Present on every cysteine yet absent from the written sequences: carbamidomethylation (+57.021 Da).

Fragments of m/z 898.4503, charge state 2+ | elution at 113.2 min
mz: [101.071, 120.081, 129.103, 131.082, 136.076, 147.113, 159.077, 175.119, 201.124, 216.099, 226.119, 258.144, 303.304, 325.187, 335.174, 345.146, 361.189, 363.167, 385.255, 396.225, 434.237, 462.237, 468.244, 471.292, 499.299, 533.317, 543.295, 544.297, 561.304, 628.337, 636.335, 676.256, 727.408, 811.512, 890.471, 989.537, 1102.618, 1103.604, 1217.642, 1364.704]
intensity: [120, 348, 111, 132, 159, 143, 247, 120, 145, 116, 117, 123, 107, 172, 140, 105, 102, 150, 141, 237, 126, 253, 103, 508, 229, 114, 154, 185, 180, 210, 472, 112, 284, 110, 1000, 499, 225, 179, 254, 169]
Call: SAADSFDLVYVENPIR
How sure: 99%
Modified residues: none | Monoisotopic mass: 1794.8788 Da | Precursor mass error: +4.0 ppm | Cleavages seen: 12 of 15 | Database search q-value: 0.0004 | Peptide ends: one end was not made by the enzyme | Stretches of unproven order: S1-A2, A3-D4, P14-I15
Annotation:
120.081,F immonium
131.082,a2
136.076,Y immonium
159.077,b2
175.119,y1
325.187,int NPI
345.146,b4
385.255,y3
499.299,y4
543.295,y9-NH3++
628.337,y5
676.256,b7-H2O
727.408,y6
890.471,y7
989.537,y8
1102.618,y9
1217.642,y10
1364.704,y11

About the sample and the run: Protease: trypsin. Fragmentation by HCD.